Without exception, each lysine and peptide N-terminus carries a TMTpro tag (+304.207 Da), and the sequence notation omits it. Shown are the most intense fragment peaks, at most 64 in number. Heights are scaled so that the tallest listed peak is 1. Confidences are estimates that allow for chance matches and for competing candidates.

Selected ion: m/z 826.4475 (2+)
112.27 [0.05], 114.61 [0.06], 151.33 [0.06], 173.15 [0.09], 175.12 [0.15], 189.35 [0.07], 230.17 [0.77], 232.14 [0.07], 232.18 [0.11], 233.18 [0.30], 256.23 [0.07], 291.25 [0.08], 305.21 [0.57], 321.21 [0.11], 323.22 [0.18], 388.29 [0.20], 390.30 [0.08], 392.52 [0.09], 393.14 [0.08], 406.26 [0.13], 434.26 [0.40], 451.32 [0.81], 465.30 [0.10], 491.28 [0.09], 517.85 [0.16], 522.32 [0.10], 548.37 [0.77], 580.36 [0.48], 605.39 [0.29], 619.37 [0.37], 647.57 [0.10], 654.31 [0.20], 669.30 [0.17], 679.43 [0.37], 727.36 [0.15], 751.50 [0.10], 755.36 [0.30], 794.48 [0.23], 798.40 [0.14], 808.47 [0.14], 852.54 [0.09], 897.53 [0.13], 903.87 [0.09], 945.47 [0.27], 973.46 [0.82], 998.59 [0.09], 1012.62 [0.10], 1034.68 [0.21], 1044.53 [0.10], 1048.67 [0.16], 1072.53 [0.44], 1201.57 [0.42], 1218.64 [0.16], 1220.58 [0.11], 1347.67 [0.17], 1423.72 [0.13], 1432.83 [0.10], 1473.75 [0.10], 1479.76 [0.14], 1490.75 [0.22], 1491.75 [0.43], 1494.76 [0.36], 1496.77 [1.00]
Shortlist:
1) EGM[Dioxidation]TAFVEK | 0.90
Formula: C60[13C]14H120N12[15N]4O23S
Monoisotopic mass: 1650.8784 Da
Bonds covered: 7 of 8
Protein: Enoyl-CoA hydratase, mitochondrial (Echs1, Q8BH95)
Location: 274-282
Precursor neutral mass: 1650.880 Da
Stretches of unproven order: A5-F6
Peak identities: 451.32 (y1); 580.36 (y2); 679.43 (y3); 897.53 (y5); 998.59 (y6); 1218.64 (y8); 434.26 (b1); 491.28 (b2); 654.31 (b3); 755.36 (b4); 973.46 (b6); 1072.53 (b7); 1201.57 (b8); 406.26 (a1); 727.36 (a4); 945.47 (a6); 1044.53 (a7); 393.14 (int GM[Dioxidation]TA); 305.21 (intact tag)

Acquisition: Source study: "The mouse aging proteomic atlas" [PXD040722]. The sample material stems from Mus musculus. Recorded for this sample: strain: C57BL/6J; genotype: wild type; mixed in run: ages 6, 15, 24 and 30 months. The peptides come from proteins digested with trypsin. Acquisition instrument: Orbitrap Fusion Lumos.